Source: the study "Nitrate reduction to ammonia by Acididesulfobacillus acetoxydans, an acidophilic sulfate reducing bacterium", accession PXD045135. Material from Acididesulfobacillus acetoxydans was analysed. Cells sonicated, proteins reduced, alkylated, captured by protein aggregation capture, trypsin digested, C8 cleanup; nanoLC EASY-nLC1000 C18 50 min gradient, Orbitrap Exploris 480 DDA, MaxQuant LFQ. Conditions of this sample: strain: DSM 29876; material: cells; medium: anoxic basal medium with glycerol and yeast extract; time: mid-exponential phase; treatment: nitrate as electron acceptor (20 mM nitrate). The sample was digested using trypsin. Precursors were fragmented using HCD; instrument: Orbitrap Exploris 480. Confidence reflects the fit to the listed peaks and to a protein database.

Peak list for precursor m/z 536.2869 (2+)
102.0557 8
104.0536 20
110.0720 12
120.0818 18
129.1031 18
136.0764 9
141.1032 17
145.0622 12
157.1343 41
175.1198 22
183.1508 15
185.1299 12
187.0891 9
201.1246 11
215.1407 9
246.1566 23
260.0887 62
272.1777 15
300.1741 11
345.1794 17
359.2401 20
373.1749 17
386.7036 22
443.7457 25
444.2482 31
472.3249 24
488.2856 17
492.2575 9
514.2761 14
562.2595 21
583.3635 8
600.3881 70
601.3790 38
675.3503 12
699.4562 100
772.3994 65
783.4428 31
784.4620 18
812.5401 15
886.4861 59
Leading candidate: LWPLSNDAR, secure, 99%
PTMs: none | Chemical formula: C48H74N14O14 | Calculated monoisotopic mass: 1070.5509 Da | Precursor error: +7.8 ppm | Share of listed intensity explained: 19% | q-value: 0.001 | Organism: Acididesulfobacillus acetoxydans | Measured neutral mass: 1070.559 Da | Order not shown by the fragments: L1-W2, S5-D7
Ion assignments: 772.40: y7+ | 246.16: y2+ | 175.12: y1+ | 386.70: y7++ | 562.26: y5+ | 272.18: a2+ | 675.35: y6+ | 300.17: b2+
Probable co-eluting peptide: SGDIVQILAR [z=2] - 145.06: b2+ | 260.09: b3+ | 359.24: y3+ | 373.17: b4+ | 472.32: y4+ | 600.39: y5+ | 699.46: y6+ | 812.54: y7+